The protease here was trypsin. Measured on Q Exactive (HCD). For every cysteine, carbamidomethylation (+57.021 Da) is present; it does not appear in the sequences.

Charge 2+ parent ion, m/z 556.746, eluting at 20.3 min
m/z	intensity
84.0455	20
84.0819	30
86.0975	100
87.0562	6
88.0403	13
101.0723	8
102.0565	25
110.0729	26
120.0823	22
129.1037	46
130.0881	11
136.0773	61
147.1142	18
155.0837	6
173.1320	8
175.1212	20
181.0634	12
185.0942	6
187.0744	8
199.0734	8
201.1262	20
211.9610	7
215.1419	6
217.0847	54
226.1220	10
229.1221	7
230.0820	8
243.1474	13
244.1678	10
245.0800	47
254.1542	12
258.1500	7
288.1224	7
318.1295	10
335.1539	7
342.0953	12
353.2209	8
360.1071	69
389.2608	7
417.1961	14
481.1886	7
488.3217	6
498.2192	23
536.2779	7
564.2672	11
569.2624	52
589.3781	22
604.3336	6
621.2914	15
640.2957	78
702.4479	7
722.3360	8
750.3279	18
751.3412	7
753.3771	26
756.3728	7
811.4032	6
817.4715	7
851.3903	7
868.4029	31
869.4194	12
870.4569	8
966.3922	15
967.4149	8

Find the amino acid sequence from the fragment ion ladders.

The precursor ion at m/z 556.746 carries charge 2+, so its neutral mass is 1111.477 Da.

y series (read from the C-terminus; start 19.018, water plus a proton):
y1 175.1212: +156.1034 = R
y2 335.1539: +160.0327 = C(+57.02)
y3 498.2192: +163.0653 = Y
y4 569.2624: +71.0432 = A
y5 640.2957: +71.0333 = A
y6 753.3771: +113.0814 = L/I
y7 868.4029: +115.0258 = D
Last y ion to whole peptide (MH+): 244.08 = a gap, perhaps D + E, or M(+15.99) + P

b ions: N-terminus first, starting mass one proton (1.007):
b2 245.0800: +244.0727 = a gap, perhaps D + E, or M(+15.99) + P
b3 360.1071: +115.0271 = D

So far the sequence reads [gap 244.0727]DLAAYCR, with masses in place of the unread parts. Leu and Ile weigh the same, so both are written L.

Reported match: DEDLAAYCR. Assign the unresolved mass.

244.0727 = DE (calculated 244.070)
The whole peptide comes to 1111.460 Da, against 1111.477 measured.

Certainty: confident
Interpreted peaks:
175.1212	y1
335.1539	y2
498.2192	y3
569.2624	y4
640.2957	y5
753.3771	y6
868.4029	y7
245.0800	b2
360.1071	b3
318.1295	y2-NH3
481.1886	y3-NH3
851.3903	y7-NH3
342.0953	b3-H2O
88.0403	a1
217.0847	a2
201.1262	int(DL-CO)
229.1221	int(DL)
84.0455	imm E-H2O
86.0975	imm L/I
102.0565	imm E
136.0773	imm Y